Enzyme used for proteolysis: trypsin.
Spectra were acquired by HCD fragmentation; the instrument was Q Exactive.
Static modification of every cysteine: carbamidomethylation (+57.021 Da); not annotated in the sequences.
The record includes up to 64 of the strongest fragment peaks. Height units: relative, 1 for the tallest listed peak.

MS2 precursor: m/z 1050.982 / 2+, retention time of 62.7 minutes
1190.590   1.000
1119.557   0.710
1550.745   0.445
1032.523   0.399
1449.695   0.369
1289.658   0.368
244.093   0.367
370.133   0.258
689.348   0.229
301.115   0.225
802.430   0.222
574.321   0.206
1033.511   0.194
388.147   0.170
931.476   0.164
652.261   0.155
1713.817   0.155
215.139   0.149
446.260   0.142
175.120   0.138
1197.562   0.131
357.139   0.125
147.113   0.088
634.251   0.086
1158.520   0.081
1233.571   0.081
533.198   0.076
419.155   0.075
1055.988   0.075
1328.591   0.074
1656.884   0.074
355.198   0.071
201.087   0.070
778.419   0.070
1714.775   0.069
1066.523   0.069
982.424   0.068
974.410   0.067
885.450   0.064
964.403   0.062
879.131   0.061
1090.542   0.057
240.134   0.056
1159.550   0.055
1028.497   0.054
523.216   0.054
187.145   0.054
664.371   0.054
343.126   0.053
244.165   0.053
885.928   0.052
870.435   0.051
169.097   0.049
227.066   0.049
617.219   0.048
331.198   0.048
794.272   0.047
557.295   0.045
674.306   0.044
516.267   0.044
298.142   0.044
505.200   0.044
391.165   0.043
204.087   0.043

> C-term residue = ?
Lysine (K)

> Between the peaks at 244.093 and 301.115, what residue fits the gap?
The spacing of 57.022 matches glycine (G), whose residue mass is 57.021.

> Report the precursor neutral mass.
By the relation M = (m/z − 1.00728) × 2, M is 2099.949 Da.

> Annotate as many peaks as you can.
147.113 (y1), 446.260 (y4), 574.321 (y5), 689.348 (y6), 802.430 (y7), 931.476 (y8), 1032.523 (y9), 1119.557 (y10), 1190.590 (y11), 1289.658 (y12), 1449.695 (y13), 1550.745 (y14), 1713.817 (y15), 244.093 (b2), 301.115 (b3), 388.147 (b4), 652.261 (b6), 557.295 (y5-NH3), 227.066 (b2-NH3), 370.133 (b4-H2O), 533.198 (b5-H2O), 634.251 (b6-H2O), 794.272 (b7-H2O)

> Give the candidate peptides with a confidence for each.
DQGSYTCVASTELDQDLAK (high, 90%)

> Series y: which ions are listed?
y1, y4, y5, y6, y7, y8, y9, y10, y11, y12, y13, y14 and y15.

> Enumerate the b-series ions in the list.
b2, b3, b4 and b6.

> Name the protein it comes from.
Neurofascin (NFASC, O94856, Homo sapiens), residues 586 to 604.